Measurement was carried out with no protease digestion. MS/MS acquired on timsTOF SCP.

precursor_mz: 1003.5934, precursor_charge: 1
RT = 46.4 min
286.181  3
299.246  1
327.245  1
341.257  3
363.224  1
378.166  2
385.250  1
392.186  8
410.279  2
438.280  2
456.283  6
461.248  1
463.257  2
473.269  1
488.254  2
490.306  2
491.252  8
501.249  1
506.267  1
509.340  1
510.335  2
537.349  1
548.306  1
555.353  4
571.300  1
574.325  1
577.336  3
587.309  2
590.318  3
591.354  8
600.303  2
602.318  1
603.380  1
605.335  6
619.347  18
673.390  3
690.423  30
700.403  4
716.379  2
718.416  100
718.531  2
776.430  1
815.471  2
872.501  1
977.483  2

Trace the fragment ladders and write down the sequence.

Converting the precursor at m/z 1003.5934 (1+) to neutral mass gives 1002.586 Da.

y-ion series, C-terminus onward, starting at 19.018 (water plus a proton):
y? 286.181: +267.163 = a gap that this step does not resolve
y? 385.250: +99.069 = V
y? 548.306: +163.056 = Y
y? 776.430: +228.124 = a gap that may be D + L/I, or E + V (this step gives no order)
Beyond the last y ion, up to the whole peptide (MH+): 227.16 = a gap that may be K + V (this step gives no order)

b ions, from the N-terminus, starting at a proton (1.007):
b? 341.257: +340.250 = a gap that this step does not resolve
b? 456.283: +115.026 = D
b? 619.347: +163.064 = Y
b? 718.416: +99.069 = V
b? 815.471: +97.055 = P
b? 872.501: +57.030 = G
Last b -> MH+ - H2O (whole peptide): 113.08 = L/I

From b 341.257, y 776.430 and the neutral mass: 113.09 = L/I

Sequence with mass gaps: <gap 227.16>LDYVPGL. L is written for L/I.

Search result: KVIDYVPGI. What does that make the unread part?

227.16 = KV (calculated 227.163)
Total: 1002.575 Da calculated, 1002.586 Da from the precursor.

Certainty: high, 99%
Interpreted peaks:
- 286.181: y3
- 341.257: b3
- 378.166: int. DYV
- 385.250: y4
- 392.186: int. IDY
- 438.280: b4-H2O
- 456.283: b4
- 491.252: int. VIDY
- 548.306: y5
- 591.354: a5
- 602.318: b5-NH3
- 619.347: b5
- 690.423: a6
- 700.403: b6-H2O
- 718.416: b6
- 776.430: y7
- 815.471: b7
- 872.501: b8